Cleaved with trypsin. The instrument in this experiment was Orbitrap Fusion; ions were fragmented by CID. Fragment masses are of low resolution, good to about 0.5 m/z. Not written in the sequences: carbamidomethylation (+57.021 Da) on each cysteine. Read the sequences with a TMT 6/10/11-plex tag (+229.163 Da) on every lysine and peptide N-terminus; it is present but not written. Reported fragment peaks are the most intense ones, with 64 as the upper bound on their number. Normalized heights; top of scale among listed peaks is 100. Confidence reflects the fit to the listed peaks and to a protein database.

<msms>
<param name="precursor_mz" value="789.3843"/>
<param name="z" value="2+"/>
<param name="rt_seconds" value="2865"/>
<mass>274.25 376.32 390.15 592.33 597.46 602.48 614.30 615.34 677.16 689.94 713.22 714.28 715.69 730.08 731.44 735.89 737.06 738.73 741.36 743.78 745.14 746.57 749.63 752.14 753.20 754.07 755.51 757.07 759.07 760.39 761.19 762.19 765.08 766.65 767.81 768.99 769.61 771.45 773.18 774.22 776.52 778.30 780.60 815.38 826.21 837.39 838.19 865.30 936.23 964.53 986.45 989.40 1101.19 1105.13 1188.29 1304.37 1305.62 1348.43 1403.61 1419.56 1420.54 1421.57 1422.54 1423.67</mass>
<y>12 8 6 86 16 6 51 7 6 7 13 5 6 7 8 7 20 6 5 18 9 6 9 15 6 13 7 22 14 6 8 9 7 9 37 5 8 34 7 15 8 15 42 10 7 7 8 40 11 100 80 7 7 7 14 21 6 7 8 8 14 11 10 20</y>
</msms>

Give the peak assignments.
274.25 y2 +VR | 614.30 y5 +PNE | 713.22 y6 +V | 986.45 y8 +CL | 1188.29 y10 +SD | 390.15 b1 +C | 592.33 b3 +SD | 752.14 b4 +C | 865.30 b5 +L | 964.53 b6 +V | 1304.37 b9 +PNE | 1403.61 b10 +V | 837.39 a5 | 780.60 parent-H2O++ | 615.34 y5 isotope | 714.28 y6 isotope | 753.20 b4 isotope

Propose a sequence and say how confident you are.
CSDCLVPNEVR
Conf.: near certain, 99%

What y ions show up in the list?
y2, y5, y6, y8 and y10.

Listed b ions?
b1, b3, b4, b5, b6, b9 and b10.